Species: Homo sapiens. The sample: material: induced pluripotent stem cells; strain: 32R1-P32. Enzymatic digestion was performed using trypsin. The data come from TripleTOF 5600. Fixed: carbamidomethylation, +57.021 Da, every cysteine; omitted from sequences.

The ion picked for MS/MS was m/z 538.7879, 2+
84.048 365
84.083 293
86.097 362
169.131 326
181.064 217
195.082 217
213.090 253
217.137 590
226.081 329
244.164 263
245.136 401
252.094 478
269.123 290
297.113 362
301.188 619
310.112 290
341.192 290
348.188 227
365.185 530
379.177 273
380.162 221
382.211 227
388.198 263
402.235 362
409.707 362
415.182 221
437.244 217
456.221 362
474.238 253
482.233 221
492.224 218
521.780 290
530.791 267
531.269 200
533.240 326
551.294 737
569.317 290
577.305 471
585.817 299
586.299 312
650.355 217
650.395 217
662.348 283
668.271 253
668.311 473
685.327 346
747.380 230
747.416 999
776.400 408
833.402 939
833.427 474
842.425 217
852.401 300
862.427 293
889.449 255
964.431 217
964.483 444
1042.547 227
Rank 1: ITYANVNGPK, probability 90%
Calculated mass: 1075.5662 Da; Error: -4.6 ppm; Bond coverage: 4 of 9; Precursor neutral mass: 1075.561 Da; Order not shown by the fragments: I1-T2, Y3-V6, P9-K10
Assigned peaks:
- L/I immonium, 86.097
- y2, 244.164
- y3, 301.188
- b6, 662.348
- b7, 776.400
- b8, 833.427
- y8, 862.427